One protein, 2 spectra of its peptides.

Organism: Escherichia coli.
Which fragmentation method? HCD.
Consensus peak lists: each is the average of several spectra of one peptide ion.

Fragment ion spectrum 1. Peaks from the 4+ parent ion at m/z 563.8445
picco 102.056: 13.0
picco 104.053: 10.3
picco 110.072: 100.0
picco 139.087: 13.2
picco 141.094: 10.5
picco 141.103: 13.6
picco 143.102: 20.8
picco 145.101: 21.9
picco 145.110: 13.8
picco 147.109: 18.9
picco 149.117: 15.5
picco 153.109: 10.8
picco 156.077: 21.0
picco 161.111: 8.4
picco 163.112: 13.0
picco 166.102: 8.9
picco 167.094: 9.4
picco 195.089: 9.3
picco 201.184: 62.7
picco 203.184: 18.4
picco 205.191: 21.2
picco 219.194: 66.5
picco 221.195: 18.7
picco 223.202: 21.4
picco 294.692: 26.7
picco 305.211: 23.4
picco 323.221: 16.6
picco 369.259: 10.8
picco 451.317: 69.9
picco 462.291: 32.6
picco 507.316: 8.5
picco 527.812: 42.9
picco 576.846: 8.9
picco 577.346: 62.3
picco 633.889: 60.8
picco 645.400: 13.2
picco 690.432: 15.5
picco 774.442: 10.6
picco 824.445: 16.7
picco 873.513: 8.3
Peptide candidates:
* [iTRAQ8plex]-K[iTRAQ8plex]GEMVLIVEGHK[iTRAQ8plex] 0.99
Peak annotations: Imm-E = 102.056, Imm-M = 104.053, Imm-H = 110.072, int. GH-28 = 167.094, int. GH = 195.089, y2^2 = 294.692, tag ion = 305.211, b1^2 = 369.259, y1 = 451.317, b3^2 = 462.291, b4^2 = 527.812, b5^2 = 577.346, b6^2 = 633.889, y3 = 645.400, b7^2 = 690.432, y4 = 774.442, y5 = 873.513

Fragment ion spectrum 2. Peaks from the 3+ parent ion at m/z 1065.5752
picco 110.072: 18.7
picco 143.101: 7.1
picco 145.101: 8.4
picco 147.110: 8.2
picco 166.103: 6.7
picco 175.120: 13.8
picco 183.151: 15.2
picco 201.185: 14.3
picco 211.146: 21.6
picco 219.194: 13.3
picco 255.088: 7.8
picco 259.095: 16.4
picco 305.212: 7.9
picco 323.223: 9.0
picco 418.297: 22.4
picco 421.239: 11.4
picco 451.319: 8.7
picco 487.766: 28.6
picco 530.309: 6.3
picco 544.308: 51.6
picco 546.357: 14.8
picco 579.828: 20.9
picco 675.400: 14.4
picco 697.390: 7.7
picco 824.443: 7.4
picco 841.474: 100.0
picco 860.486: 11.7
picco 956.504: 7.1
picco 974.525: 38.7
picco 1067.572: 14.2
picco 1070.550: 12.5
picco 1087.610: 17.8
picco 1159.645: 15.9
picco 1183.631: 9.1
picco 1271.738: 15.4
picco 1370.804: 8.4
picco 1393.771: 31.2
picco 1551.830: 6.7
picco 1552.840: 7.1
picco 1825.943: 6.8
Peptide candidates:
* [iTRAQ8plex]-LQEGQNIALVSDAGTPLINDPGYHLVR 0.99
Peak annotations: Imm-H = 110.072, y1 = 175.120, int. PL-28 = 183.151, int. PL = 211.146, tag ion = 305.212, b1 = 418.297, y7^2 = 421.239, b2 = 546.357, b3 = 675.400, y12^2 = 697.390, y7-17 = 824.443, y7 = 841.474, b5 = 860.486, y8 = 956.504, b6 = 974.525, y9 = 1070.550, b7 = 1087.610, y10 = 1183.631, b9 = 1271.738, b10 = 1370.804, y12 = 1393.771, y14 = 1551.830, y14+i = 1552.840

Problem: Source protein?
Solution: Ribosomal RNA small subunit methyltransferase I (rsmI, P67087).

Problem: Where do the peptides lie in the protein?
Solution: LQEGQNIALVSDAGTPLINDPGYHLVR (81-107), KGEMVLIVEGHK (225-236).

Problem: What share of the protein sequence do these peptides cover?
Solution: They account for 39 of the protein's 286 residues (14%).